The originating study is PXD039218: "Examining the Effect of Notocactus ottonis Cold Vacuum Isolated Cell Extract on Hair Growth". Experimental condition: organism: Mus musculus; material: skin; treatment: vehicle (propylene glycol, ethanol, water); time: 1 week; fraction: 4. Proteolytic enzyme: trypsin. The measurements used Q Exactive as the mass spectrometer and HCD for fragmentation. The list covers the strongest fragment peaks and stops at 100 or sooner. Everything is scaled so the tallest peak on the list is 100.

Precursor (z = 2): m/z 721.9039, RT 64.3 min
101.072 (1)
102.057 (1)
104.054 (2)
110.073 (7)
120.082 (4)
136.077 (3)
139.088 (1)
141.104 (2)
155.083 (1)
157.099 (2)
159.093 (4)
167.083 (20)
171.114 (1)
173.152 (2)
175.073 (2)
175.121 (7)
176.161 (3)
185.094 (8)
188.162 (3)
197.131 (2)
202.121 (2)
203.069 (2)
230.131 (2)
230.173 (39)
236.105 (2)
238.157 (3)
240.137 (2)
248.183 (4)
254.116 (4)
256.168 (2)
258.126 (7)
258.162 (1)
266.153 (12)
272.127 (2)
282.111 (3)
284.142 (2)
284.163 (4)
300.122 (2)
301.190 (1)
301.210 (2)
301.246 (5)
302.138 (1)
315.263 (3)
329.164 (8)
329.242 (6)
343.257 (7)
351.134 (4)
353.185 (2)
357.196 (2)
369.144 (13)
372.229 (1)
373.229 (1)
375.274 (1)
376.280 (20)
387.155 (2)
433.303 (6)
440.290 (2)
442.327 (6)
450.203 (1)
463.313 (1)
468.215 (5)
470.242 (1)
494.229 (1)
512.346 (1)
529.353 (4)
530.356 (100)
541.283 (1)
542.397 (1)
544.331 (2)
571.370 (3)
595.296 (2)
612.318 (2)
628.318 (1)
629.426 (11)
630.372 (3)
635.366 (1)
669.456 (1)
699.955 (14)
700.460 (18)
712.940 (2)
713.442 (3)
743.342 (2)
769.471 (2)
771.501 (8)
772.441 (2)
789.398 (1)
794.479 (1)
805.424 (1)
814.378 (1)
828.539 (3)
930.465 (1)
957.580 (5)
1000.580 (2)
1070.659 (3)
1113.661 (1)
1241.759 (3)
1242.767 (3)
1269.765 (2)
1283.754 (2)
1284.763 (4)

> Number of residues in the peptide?
The peptide is 12 residues long.

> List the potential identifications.
DSPSVWAAVPGK(tmt) - 99%

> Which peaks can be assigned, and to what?
155.083 [int(PG)]; 157.099 [int(SP-CO)]; 159.093 [immonium W]; 167.083 [int(SP-H2O)]; 171.114 [int(AV)]; 175.073 [a2]; 185.094 [int(SP)]; 197.131 [int(VP)]; 203.069 [b2]; 230.131 [int(WA-CO)]; 230.173 [whole tag]; 258.126 [int(WA)]; 266.153 [int(PSV-H2O)]; 272.127 [a3]; 282.111 [b3-H2O]; 284.163 [int(PSV)]; 300.122 [b3]; 329.164 [int(WAA)]; 357.196 [int(VWA)]; 369.144 [b4-H2O]; 376.280 [y1]; 387.155 [b4]; 433.303 [y2]; 468.215 [b5-H2O]; 470.242 [int(PSVW)]; 512.346 [y3-H2O]; 530.356 [y3]; 541.283 [int(PSVWA)]; 612.318 [int(PSVWAA)]; 629.426 [y4]; 700.460 [y5]; 743.342 [b7]; 771.501 [y6]; 814.378 [b8]; 957.580 [y7]

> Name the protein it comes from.
Profilin-1 (Pfn1, P62962, Mus musculus), residues 27 to 38.

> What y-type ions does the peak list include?
y1, y2, y3, y4, y5, y6 and y7.